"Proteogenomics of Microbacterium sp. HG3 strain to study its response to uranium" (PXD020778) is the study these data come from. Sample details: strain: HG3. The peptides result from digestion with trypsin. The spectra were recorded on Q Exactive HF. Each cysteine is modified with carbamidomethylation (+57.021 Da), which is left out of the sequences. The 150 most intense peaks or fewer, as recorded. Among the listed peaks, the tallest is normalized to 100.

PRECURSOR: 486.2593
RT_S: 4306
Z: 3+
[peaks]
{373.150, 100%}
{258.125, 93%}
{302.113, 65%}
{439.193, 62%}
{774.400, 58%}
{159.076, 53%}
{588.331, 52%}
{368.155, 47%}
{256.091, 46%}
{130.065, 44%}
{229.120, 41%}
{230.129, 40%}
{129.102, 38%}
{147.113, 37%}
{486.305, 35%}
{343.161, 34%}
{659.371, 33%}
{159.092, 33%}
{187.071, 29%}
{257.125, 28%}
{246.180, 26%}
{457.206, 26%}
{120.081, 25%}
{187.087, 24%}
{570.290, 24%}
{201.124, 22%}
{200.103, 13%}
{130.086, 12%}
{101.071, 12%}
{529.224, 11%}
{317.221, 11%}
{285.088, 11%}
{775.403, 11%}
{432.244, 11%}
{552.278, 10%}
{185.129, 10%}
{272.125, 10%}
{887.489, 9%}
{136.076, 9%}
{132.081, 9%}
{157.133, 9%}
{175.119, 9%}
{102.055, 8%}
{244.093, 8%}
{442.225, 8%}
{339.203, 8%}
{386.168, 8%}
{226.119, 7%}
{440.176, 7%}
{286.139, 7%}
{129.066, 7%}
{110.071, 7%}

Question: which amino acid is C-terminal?
The residue is lysine (K).

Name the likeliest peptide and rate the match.
- EGAQALIDAGVDAVK (99%)

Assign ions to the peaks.
101.071 immonium Q, 102.055 a1, 129.102 y1-18, 130.086 y1-17, 147.113 y1, 159.076 a2, 187.071 b2, 244.093 internal DAG, 246.180 y2, 257.125 internal GAQ, 272.125 internal GVD, 286.139 internal VDA, 317.221 y3, 343.161 internal DAGV, 368.155 b4-18, 386.168 b4, 432.244 y4, 439.193 b5-18, 440.176 b5-17, 457.206 b5, 552.278 b6-18, 570.290 b6, 588.331 y6, 659.371 y7, 774.400 y8, 775.403 y8 isotope, 887.489 y9

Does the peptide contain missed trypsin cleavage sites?
Zero missed sites.

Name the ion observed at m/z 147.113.
The peak at m/z 147.113 is the ion y1, which here means the last residue (K), charge 1+.

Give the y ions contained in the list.
y1, y2, y3, y4, y6, y7, y8 and y9.

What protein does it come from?
Inosine-5'-monophosphate dehydrogenase (guaB, A0A147F0E8, Microbacterium testaceum), residues 289 to 303 (shared; other genes: 1).